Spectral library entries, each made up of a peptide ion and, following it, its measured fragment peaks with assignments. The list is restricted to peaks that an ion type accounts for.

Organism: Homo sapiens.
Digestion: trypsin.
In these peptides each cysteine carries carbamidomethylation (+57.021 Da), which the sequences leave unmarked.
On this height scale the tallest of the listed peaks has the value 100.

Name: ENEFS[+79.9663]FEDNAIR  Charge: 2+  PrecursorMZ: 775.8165
m/z 355.1266 intensiteit 27 b3-H2O+
m/z 359.2391 intensiteit 21 y3+
m/z 588.3087 intensiteit 32 y5+
m/z 589.2227 intensiteit 12 b5-H3PO4+
m/z 589.7464 intensiteit 32 y9++
m/z 605.2838 intensiteit 15 y10-H3PO4++
m/z 717.3577 intensiteit 100 y6+
m/z 726.8204 intensiteit 33 parent-H3PO4++
m/z 766.8062 intensiteit 20 parent-H2O++
m/z 864.4263 intensiteit 15 y7+
m/z 1031.4181 intensiteit 98 y8+
m/z 1178.4830 intensiteit 15 y9+
Match probability: 99%

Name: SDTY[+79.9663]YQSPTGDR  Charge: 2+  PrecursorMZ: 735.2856
m/z 304.1122 intensiteit 8 b3+
m/z 347.1652 intensiteit 7 y3+
m/z 529.1295 intensiteit 40 b4-H2O+
m/z 545.2654 intensiteit 85 y5+
m/z 547.1415 intensiteit 39 b4+
m/z 632.3030 intensiteit 100 y6+
m/z 634.2554 intensiteit 20 y10++
m/z 636.2108 intensiteit 6 internal TY[+79.9663]YQ
m/z 682.2125 intensiteit 8 a5+
m/z 692.1926 intensiteit 5 b5-H2O+
m/z 710.2051 intensiteit 17 b5+
m/z 726.2792 intensiteit 19 parent-H2O++
m/z 726.7803 intensiteit 29 parent-NH3++
m/z 760.3560 intensiteit 61 y7+
m/z 838.2686 intensiteit 25 b6+
m/z 923.4246 intensiteit 50 y8+
m/z 925.3091 intensiteit 7 b7+
m/z 1166.4596 intensiteit 10 y9+
Match probability: 99%

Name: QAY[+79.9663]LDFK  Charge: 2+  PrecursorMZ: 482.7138
m/z 216.0411 intensiteit 23 imm. Y(ph)
m/z 276.1716 intensiteit 6 y2-H2O+
m/z 294.1815 intensiteit 5 y2+
m/z 357.1220 intensiteit 5 internal Y[+79.9663]L
m/z 409.2101 intensiteit 10 y3+
m/z 425.1243 intensiteit 5 b3-H2O+
m/z 426.1053 intensiteit 88 b3-NH3+
m/z 472.1471 intensiteit 4 internal Y[+79.9663]LD
m/z 473.7054 intensiteit 23 parent-H2O++
m/z 504.2770 intensiteit 5 y4-H2O+
m/z 522.2924 intensiteit 25 y4+
m/z 538.2064 intensiteit 6 b4-H2O+
m/z 543.1874 intensiteit 6 internal AY[+79.9663]LD
m/z 556.2139 intensiteit 6 b4+
m/z 619.2234 intensiteit 4 internal Y[+79.9663]LDF
m/z 653.2350 intensiteit 50 b5-H2O+
m/z 654.2205 intensiteit 7 b5-NH3+
m/z 671.2485 intensiteit 7 b5+
m/z 765.3311 intensiteit 100 y5+
m/z 800.3045 intensiteit 6 b6-H2O+
m/z 836.3645 intensiteit 11 y6+
Match probability: 99%

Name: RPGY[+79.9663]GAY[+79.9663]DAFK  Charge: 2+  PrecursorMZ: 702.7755
m/z 254.1627 intensiteit 11 b2+
m/z 276.1716 intensiteit 8 y2-H2O+
m/z 293.1731 intensiteit 9 b3-H2O+
m/z 365.2137 intensiteit 29 y3+
m/z 520.6642 intensiteit 16 b8++
m/z 629.7191 intensiteit 11 b10++
m/z 653.7894 intensiteit 13 parent-H3PO4++
m/z 682.2769 intensiteit 6 b6+
m/z 693.7677 intensiteit 100 parent-H2O++
m/z 723.2846 intensiteit 6 y5+
m/z 1040.3314 intensiteit 4 b8+
m/z 1094.3427 intensiteit 9 y8+
m/z 1111.3628 intensiteit 14 b9+
m/z 1151.3802 intensiteit 25 y9+
m/z 1152.3804 intensiteit 26 y9+ isotope
m/z 1231.4265 intensiteit 11 y10-NH3+
m/z 1248.4326 intensiteit 5 y10+
m/z 1258.4471 intensiteit 5 b10+
Match probability: 99%